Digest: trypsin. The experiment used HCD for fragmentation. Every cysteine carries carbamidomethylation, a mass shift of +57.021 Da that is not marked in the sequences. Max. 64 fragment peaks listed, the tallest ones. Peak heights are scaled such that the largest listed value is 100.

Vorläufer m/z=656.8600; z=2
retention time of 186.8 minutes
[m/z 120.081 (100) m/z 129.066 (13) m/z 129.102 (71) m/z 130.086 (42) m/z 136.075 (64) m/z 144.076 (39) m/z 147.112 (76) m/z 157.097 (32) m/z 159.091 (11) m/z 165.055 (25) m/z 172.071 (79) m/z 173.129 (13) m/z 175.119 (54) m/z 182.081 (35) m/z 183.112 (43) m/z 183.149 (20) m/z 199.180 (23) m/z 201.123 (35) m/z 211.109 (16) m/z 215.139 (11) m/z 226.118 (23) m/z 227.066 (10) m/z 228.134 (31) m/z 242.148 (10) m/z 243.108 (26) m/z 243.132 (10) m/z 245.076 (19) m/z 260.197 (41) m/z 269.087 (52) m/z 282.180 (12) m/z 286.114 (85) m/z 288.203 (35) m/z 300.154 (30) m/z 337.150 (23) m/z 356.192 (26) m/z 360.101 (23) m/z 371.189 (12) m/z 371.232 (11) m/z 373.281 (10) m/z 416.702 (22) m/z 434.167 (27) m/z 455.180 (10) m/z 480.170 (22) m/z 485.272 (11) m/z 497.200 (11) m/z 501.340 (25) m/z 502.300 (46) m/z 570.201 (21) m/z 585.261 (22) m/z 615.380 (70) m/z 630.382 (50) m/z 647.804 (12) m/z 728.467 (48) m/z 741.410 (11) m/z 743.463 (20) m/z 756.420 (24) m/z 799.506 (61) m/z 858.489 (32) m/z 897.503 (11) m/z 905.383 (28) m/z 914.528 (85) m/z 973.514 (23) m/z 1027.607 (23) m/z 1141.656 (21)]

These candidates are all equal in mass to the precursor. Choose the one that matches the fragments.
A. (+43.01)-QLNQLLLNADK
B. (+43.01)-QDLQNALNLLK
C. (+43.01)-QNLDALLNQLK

C
Matched b and y ions per candidate: 4 for A, 5 for B and 12 for C.

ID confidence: almost certain
Fragment ions: 286.114: b2, 914.528: y8, 172.071: b1, 147.112: y1, 129.102: y1-H2O, 615.380: y5, 799.506: y7, 269.087: b2-NH3, 728.467: y6, 502.300: y4, 130.086: y1-NH3, 260.197: y2, 144.076: a1, 228.134: internal NL, 300.154: internal LDA, 356.192: internal LNQ, 243.108: internal NQ, 1027.607: y9, 585.261: b5, 1141.656: y10, 485.272: y4-NH3, 897.503: y8-NH3, 497.200: b4-NH3, 371.232: y3-NH3, 242.148: internal QL